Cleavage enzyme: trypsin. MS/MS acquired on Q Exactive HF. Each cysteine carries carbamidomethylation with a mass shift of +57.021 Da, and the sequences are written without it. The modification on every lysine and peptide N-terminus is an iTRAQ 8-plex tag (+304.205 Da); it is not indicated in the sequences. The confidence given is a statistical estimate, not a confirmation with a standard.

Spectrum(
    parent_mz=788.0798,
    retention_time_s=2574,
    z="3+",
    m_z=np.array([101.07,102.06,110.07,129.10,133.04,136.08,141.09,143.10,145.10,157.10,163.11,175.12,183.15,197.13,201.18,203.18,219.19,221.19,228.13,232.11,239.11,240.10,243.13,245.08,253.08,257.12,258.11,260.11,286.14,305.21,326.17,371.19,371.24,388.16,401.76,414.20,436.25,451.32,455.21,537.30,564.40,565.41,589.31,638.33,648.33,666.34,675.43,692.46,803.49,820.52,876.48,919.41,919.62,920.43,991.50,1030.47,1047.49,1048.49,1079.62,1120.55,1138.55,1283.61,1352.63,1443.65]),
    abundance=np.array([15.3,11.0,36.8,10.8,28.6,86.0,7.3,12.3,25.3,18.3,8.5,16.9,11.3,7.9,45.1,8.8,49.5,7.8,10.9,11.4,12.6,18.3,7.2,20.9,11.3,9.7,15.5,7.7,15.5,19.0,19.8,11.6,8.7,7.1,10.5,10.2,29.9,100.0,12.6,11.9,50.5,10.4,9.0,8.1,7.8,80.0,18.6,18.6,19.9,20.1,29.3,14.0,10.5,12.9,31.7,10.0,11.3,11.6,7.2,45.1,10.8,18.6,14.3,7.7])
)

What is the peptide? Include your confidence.
MTEPIDEYCVQQLK
Confidence: almost certain

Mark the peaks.
101.07 immonium Q
102.06 immonium E
133.04 immonium C(cam)
136.08 immonium Y
228.13 int VQ
232.11 int CV-CO
245.08 int DE
257.12 int QQ
260.11 int CV
305.21 tag ion
326.17 int PID
388.16 int CVQ
436.25 b1
451.32 y1
455.21 int EPID
537.30 b2
564.40 y2
648.33 b3-H2O
666.34 b3
675.43 y3-NH3
692.46 y3
803.49 y4-NH3
820.52 y4
876.48 b5
991.50 b6
1079.62 y6
1120.55 b7
1283.61 b8

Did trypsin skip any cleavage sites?
The peptide contains none.

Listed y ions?
y1, y2, y3, y4 and y6.